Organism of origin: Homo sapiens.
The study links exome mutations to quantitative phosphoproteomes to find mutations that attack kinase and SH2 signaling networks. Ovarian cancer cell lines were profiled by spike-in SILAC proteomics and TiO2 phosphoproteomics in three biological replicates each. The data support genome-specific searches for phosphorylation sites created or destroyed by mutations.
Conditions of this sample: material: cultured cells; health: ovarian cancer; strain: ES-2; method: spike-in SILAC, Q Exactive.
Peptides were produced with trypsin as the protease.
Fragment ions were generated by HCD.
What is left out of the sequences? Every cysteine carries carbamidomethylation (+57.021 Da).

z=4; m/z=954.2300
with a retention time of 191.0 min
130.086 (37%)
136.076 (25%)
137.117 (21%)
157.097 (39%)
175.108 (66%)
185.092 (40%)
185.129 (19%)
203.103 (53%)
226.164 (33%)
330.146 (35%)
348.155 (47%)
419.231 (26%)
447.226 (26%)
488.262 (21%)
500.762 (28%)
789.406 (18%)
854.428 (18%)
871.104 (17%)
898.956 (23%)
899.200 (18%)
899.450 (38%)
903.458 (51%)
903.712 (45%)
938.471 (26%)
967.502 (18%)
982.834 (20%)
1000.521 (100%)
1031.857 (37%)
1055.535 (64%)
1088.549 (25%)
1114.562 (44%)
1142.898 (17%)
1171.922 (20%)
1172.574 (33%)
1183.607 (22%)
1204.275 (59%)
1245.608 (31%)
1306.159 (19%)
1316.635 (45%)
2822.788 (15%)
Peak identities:
938.471 → y17 2+
203.103 → b2
130.086 → y1-NH3
185.092 → b2-H2O
175.108 → a2
136.076 → imm. Y
Candidate: TTPSYVAFTDTERLIGDAAKNQVAMNPQNTVFDAK
Certainty: uncertain, 60%
Lower-ranked matches: none of these - uncertain, 40%
Precursor neutral mass: 3812.891 Da